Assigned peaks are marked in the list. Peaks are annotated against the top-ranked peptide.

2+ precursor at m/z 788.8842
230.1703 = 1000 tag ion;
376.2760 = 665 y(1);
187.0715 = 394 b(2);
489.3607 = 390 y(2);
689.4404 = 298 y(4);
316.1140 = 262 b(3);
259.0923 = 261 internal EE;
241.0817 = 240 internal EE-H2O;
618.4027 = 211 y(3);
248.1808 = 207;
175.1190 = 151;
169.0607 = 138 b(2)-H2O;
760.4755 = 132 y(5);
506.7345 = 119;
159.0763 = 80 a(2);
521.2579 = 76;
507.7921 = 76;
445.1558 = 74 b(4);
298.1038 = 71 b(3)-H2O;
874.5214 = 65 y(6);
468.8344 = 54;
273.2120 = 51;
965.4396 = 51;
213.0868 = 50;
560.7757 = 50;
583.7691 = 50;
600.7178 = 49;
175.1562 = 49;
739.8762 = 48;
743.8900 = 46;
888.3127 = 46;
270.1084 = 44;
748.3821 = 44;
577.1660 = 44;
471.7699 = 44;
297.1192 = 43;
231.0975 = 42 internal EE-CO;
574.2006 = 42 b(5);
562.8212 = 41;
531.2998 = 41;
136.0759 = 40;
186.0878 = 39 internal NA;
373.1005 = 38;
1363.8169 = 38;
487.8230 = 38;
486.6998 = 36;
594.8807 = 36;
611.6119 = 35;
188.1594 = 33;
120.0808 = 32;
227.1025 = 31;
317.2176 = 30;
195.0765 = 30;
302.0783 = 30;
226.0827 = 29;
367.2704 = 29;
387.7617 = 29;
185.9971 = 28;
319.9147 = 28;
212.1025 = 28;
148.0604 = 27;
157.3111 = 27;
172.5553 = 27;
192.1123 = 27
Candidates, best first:
  (ac)-SGEEEENAAELK(tmt) (0.99)
Modifications: acetylation on the N-terminus and a TMT 6/10/11-plex tag on K12
Molecular formula: C62[13C]4H106N15[15N]O28
Explained intensity: 67%
Bonds covered: 10 of 11
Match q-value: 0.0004
From protein: DNA-directed RNA polymerase II subunit 4 (NRPB4, O48890)
Residues: 2-13
Species: Arabidopsis thaliana
Neutral mass: 1575.754 Da
Order taken from the database: S1-G2

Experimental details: Species of origin: Arabidopsis thaliana. The sample: material: leaf thylakoid membrane; extract: phosphopeptides (Fe3+-NTA IMAC enrichment); fraction: 03. Peptides were produced with trypsin as the protease. Note that the instrument was Q Exactive.